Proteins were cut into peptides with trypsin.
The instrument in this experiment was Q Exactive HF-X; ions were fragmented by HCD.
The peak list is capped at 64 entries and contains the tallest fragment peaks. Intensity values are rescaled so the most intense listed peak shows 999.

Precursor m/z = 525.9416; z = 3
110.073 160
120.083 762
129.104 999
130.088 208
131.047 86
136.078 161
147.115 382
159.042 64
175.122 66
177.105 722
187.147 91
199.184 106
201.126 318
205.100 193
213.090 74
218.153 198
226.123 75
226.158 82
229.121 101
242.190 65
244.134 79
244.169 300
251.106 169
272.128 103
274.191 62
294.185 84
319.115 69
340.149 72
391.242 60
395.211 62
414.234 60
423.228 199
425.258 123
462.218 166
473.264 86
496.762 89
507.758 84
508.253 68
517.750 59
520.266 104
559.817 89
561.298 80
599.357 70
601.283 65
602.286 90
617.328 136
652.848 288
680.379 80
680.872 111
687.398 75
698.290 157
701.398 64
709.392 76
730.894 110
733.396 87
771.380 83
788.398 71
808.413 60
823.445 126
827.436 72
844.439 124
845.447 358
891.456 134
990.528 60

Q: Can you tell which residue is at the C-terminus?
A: It is lysine (K).

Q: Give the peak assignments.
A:
129.104	y1-H2O
147.115	y1
201.126	y2-NH3
652.848	y12^2
130.088	y1-NH3
218.153	y2
617.328	y11^2
891.456	y8
520.266	precursor-NH3^3
272.128	b2
559.817	y10^2
131.047	a1
473.264	y13^3
561.298	y5
244.134	a2
709.392	y13^2
159.042	b1
990.528	y9

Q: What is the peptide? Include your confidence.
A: [Carbamyl]-DLADKVSDKVDEAK
ID confidence: 0.90